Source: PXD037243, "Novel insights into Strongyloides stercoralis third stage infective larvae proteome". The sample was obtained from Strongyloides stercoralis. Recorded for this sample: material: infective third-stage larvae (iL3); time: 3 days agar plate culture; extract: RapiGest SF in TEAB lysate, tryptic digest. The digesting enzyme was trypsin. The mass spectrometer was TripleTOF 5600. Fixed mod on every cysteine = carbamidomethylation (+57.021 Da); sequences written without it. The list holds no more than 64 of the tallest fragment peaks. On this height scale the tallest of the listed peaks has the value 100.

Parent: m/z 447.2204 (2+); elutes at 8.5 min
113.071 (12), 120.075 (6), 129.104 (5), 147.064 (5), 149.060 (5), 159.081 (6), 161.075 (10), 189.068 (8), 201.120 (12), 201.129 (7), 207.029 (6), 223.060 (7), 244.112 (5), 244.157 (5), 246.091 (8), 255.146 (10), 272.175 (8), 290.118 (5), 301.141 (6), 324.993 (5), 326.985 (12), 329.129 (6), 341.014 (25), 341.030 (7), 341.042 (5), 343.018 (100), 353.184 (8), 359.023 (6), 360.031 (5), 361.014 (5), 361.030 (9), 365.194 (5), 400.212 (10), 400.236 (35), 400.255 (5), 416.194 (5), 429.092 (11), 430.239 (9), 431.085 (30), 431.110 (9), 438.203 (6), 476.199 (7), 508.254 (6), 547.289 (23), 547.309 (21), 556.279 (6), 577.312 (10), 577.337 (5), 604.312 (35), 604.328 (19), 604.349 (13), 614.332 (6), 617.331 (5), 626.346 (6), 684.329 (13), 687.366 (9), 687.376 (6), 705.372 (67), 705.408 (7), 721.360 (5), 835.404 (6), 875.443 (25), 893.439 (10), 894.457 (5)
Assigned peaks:
y(2) +PR	272.18
y(4) +GA	400.24
y(5) +F	547.29
y(6) +G	604.33
y(7) +T	705.37
y(7)++	353.18
b(2) +GM	189.07
b(3) +T	290.12
y(2)-NH3	255.15
y(7)-H2O	687.37
b(4)-H2O	329.13
b(5)-H2O	476.20
a(2)	161.08
parent	893.44
Best candidate: GMTGFGAPR, 99%
Mods: none; Calculated mass: 892.4225 Da; Cleavages seen: 5 of 8; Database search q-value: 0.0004; Precursor neutral mass: 892.426 Da